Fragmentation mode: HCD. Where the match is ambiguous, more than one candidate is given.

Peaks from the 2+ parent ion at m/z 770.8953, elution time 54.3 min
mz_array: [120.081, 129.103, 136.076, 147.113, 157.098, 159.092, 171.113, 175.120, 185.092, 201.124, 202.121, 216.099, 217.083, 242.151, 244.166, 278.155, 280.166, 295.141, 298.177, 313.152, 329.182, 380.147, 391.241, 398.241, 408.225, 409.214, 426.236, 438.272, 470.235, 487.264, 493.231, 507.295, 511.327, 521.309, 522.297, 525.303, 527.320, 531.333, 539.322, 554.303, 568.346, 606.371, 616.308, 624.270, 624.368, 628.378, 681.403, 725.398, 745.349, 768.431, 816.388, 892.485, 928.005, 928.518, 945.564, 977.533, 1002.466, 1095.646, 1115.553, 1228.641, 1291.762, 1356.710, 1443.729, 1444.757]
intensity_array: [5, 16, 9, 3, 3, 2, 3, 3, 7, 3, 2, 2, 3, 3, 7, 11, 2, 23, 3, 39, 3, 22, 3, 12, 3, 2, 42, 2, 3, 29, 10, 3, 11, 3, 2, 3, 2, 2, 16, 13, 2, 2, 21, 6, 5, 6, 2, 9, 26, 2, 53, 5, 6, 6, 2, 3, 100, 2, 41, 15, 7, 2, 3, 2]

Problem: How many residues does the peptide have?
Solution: Number of residues: 13.

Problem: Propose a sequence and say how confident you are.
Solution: PSQLLWAEEPTNR 99%

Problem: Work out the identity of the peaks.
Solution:
- 157.10: a2
- 159.09: imm. W
- 175.12: y1
- 185.09: b2
- 216.10: internal SQ
- 242.15: internal QL
- 295.14: b3-H2O
- 313.15: b3
- 329.18: internal SQL
- 398.24: a4
- 408.23: b4-H2O
- 409.21: b4-NH3
- 426.24: b4
- 470.24: y4-NH3
- 487.26: y4
- 511.33: a5
- 521.31: b5-H2O
- 522.30: b5-NH3
- 539.32: b5
- 616.31: y5
- 725.40: b6
- 745.35: y6
- 816.39: y7
- 1002.47: y8
- 1115.55: y9
- 1228.64: y10
- 1443.73: y12

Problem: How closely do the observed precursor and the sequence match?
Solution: The calculated m/z equals 770.8914; accordingly, the error equals +5.1 ppm.

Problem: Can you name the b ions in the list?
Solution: b2, b3, b4, b5 and b6.

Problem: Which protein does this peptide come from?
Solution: Phosphatase and actin regulator 2 (PHACTR2, O75167), residues 370 to 382.

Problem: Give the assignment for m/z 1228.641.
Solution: Identity of m/z 1228.641: y10 - the last 10 residues (LLWAEEPTNR), charge 1+.